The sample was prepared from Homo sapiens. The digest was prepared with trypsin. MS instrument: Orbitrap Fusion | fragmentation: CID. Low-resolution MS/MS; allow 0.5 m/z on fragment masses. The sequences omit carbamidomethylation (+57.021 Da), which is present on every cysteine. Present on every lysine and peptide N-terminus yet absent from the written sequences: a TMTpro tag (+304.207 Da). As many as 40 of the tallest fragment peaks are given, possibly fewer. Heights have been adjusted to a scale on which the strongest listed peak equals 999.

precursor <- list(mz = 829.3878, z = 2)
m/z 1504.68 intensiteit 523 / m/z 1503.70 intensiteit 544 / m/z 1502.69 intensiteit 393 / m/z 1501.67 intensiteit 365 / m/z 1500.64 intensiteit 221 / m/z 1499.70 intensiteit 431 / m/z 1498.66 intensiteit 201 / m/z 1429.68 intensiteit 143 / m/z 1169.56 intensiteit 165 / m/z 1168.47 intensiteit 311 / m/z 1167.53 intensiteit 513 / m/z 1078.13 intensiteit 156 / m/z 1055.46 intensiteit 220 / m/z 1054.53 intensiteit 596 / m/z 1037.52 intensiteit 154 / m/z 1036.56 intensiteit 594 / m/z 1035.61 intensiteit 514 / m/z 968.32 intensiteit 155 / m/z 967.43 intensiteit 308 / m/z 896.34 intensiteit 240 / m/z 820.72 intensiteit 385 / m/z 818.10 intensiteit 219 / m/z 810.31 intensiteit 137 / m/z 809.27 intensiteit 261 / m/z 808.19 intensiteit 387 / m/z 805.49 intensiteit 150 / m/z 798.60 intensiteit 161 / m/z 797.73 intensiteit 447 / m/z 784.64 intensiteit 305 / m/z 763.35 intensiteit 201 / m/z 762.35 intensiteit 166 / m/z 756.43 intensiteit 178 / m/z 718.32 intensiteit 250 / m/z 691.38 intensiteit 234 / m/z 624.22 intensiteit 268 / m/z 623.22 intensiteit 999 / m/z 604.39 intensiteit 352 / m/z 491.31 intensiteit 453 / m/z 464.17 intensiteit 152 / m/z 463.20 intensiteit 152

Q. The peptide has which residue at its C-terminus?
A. The residue is arginine (R).

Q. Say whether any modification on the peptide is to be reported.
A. No, there is none to report.

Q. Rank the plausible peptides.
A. WLSAASDCCQR (prob. 99%)

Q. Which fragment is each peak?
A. 463.20 (y3), 491.31 (b1), 604.39 (b2), 623.22 (y4), 624.22 (y4 isotope), 691.38 (b3), 762.35 (b4), 805.49 (a5), 820.72 (precursor-H2O^2+), 896.34 (y7), 967.43 (y8), 968.32 (y8 isotope), 1035.61 (b7), 1054.53 (y9), 1055.46 (y9 isotope), 1167.53 (y10), 1168.47 (y10 isotope)

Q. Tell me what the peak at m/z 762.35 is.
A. The signal at m/z 762.35 is annotated b4: the first 4 residues (WLSA), charge 1+.

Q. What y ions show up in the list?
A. y3, y4, y7, y8, y9 and y10.

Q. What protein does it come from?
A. Isoform 2 of Band 4.1-like protein 5 (EPB41L5, Q9HCM4-2), residues 446 to 456.